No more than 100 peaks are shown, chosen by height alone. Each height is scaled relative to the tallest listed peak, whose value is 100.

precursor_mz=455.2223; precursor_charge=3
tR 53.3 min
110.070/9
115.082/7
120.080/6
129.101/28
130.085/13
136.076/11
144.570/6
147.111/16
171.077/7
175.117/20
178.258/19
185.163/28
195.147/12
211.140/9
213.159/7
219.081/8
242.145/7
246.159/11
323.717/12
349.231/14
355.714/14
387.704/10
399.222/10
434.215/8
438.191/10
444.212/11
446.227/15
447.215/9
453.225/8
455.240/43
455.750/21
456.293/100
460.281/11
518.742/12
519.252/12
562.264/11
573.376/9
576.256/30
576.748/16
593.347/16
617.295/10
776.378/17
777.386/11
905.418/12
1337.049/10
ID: LVDMESDKAEAR, probability 0.99
PTMs: none
Monoisotopic mass: 1362.6449 Da
Precursor error: +0.1 ppm
Bond coverage: 7 of 11
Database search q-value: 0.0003
Precursor neutral mass: 1362.645 Da
Order not fixed by the main ion series: L1-V2, S6-K8, A9-E10
Assigned peaks:
175.117	y1
246.159	y2
446.227	y4
776.378	y7
905.418	y8
453.225	y8^2+
518.742	y9^2+
576.256	y10^2+
213.159	b2
444.212	y8-H2O^2+
195.147	b2-H2O
185.163	a2
777.386	y7 iso1

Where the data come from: Sample details: organism: Saccharomyces cerevisiae. The protease here was trypsin. Dissociation method: HCD.